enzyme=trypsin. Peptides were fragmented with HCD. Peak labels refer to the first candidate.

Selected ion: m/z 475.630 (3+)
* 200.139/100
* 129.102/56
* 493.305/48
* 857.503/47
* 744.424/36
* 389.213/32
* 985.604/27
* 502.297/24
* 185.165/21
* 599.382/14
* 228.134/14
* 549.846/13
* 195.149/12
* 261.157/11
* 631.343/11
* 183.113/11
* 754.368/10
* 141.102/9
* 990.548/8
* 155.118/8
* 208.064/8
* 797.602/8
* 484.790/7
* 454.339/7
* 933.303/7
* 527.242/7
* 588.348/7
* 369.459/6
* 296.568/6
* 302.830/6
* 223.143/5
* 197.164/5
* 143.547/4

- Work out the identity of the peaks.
  129.10 y1-H2O, 200.14 a2, 228.13 b2, 261.16 y2, 389.21 y4, 454.34 internal IVLK, 484.79 y9-NH3 2+, 493.31 y9 2+, 502.30 y5, 549.85 y10 2+, 599.38 y11 2+, 631.34 y6, 744.42 y7, 857.50 y8, 985.60 y9

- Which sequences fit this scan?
  NIVLKLLELGANK 90%

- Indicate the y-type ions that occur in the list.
  y2, y4, y5, y6, y7, y8, y9, y10 and y11.

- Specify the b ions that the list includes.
  b2.

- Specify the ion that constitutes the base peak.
  m/z 200.139 represents a2, namely the first 2 residues (NI), charge 1+, minus CO.

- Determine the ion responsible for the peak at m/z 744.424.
  m/z 744.424 is y7: the last 7 residues (LELGANK), charge 1+.